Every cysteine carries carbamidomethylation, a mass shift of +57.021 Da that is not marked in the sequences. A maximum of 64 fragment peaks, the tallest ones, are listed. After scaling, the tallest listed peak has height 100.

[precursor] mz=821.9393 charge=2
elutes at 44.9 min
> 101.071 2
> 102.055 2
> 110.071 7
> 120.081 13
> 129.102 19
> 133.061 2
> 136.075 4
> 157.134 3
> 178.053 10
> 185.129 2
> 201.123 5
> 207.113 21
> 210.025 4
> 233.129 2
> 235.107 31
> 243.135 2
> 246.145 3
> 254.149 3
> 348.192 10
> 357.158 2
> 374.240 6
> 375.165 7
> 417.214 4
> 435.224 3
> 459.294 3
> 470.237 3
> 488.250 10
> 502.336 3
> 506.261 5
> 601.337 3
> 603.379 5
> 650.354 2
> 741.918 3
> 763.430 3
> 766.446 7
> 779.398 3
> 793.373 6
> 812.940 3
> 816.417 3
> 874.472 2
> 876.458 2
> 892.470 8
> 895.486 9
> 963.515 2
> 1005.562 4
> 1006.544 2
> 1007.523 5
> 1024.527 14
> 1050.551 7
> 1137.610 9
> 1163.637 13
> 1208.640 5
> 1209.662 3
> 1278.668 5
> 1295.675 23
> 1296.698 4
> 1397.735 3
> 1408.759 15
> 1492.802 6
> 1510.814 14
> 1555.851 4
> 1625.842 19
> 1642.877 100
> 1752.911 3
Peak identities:
mz,ion
133.061,y1
246.145,y2
374.240,y3
502.336,y4
603.379,y5
766.446,y6
895.486,y7
1024.527,y8
1137.610,y9
1208.640,y10
1295.675,y11
1408.759,y12
1555.851,y13
235.107,b2
348.192,b3
435.224,b4
506.261,b5
1397.735,b12
1510.814,b13
1278.668,y11-17
417.214,b4-18
488.250,b5-18
601.337,b6-18
1492.802,b13-18
207.113,a2
812.940,prec-18^2
1642.877,prec
157.134,internal AL-28
185.129,internal AL
201.123,internal LS
243.135,internal LE
102.055,imm(E)
120.081,imm(F)
136.075,imm(Y)
Proposed peptide: SFLSALEEYTKKLN, 99%
Elemental formula: C75H119N17O24
Share of listed intensity explained: 69%
Bond coverage: 13 of 13
Source protein: Apolipoprotein A-I (APOA1, P02647)
Position in protein: 252-265
Organism: Homo sapiens
Neutral mass: 1641.864 Da

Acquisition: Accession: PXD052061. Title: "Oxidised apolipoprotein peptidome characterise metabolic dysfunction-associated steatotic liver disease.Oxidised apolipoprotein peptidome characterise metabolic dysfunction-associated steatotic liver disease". The biological source of the sample is Homo sapiens. Experimental condition: material: serum. Was there a digestion step? No, the peptides were measured without protease treatment. Data acquired on Q Exactive.